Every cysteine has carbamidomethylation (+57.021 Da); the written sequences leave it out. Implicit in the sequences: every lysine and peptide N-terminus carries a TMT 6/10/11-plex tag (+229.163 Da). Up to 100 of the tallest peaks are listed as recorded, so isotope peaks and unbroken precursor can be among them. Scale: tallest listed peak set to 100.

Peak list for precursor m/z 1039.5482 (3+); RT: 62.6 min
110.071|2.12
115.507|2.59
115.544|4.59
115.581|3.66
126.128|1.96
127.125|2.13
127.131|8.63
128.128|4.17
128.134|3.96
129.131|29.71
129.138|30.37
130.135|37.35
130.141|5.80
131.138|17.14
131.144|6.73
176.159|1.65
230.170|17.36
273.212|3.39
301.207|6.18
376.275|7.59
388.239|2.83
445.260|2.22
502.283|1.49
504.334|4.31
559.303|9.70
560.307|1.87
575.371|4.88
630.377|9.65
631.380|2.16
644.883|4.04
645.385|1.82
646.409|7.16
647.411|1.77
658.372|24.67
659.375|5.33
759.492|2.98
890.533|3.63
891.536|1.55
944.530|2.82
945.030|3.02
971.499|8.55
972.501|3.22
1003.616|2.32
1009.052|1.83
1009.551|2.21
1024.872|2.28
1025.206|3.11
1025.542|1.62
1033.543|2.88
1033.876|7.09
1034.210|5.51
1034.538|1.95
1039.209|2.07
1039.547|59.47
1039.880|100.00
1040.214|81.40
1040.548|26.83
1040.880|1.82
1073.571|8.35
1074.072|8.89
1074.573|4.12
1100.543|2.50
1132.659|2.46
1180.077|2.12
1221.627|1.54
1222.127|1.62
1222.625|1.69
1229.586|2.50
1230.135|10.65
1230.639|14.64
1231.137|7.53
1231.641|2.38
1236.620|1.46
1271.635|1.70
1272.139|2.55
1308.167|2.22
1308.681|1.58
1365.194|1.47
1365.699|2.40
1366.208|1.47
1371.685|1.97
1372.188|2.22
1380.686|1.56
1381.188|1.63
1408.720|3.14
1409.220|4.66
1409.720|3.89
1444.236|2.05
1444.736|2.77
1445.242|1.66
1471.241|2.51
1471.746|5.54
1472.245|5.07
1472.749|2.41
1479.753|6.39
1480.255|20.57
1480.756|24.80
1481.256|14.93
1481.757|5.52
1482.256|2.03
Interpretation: ASGGGVPTDEEQATGLEREIMIAAQK
Probability: 99%
Calculated mass: 3115.6225 Da
Mass error: +0.1 ppm
Share of listed intensity explained: 83%
Bonds covered: 18 of 25
Precursor neutral mass: 3115.623 Da
Order not shown by the fragments: P7-D9, Q12-E17
Peak identities: 126.128 tag reporter | 127.125 tag reporter | 127.131 tag reporter | 128.128 tag reporter | 128.134 tag reporter | 129.131 tag reporter | 129.138 tag reporter | 130.135 tag reporter | 130.141 tag reporter | 131.138 tag reporter | 131.144 tag reporter | 230.170 tag ion | 273.212 a1 | 301.207 b1 | 376.275 y1 | 388.239 b2 | 445.260 b3 | 502.283 b4 | 504.334 y2 | 559.303 b5 | 560.307 b5 isotope | 575.371 y3 | 630.377 a6 | 631.380 a6 isotope | 644.883 y9 2+ | 645.385 y9 2+ isotope | 646.409 y4 | 647.411 y4 isotope | 658.372 b6 | 659.375 b6 isotope | 759.492 y5 | 890.533 y6 | 891.536 y6 isotope | 944.530 y15 2+ | 945.030 y15 2+ isotope | 971.499 b9 | 972.501 b9 isotope | 1003.616 y7 | 1009.052 y16 2+ | 1009.551 y16 2+ isotope | 1033.543 precursor-H2O 3+ | 1033.876 precursor-NH3 3+ | 1034.210 precursor-NH3 3+ isotope | 1034.538 precursor-NH3 3+ 2nd isotope | 1039.547 precursor 3+ | 1039.880 precursor 3+ isotope | 1040.214 precursor 3+ 2nd isotope | 1040.548 precursor 3+ 3rd isotope | 1073.571 y17 2+ | 1074.072 y17 2+ isotope | 1074.573 y17 2+ 2nd isotope | 1100.543 b10 | 1132.659 y8 | 1221.627 y20-NH3 2+ | 1222.127 y20-NH3 2+ isotope | 1222.625 y20-NH3 2+ 2nd isotope | 1229.586 b11 | 1230.135 y20 2+ | 1230.639 y20 2+ isotope | 1231.137 y20 2+ 2nd isotope | 1231.641 y20 2+ 3rd isotope | 1271.635 b23 2+ | 1272.139 b23 2+ isotope | 1365.194 y24 2+ | 1365.699 y24 2+ isotope | 1366.208 y24 2+ 2nd isotope | 1408.720 y25 2+ | 1409.220 y25 2+ isotope | 1409.720 y25 2+ 2nd isotope

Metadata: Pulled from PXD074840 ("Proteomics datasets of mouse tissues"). The analysed material came from Mus musculus. Digestion of the proteins employed trypsin. Fragmentation by HCD; spectra measured on Orbitrap Exploris 240.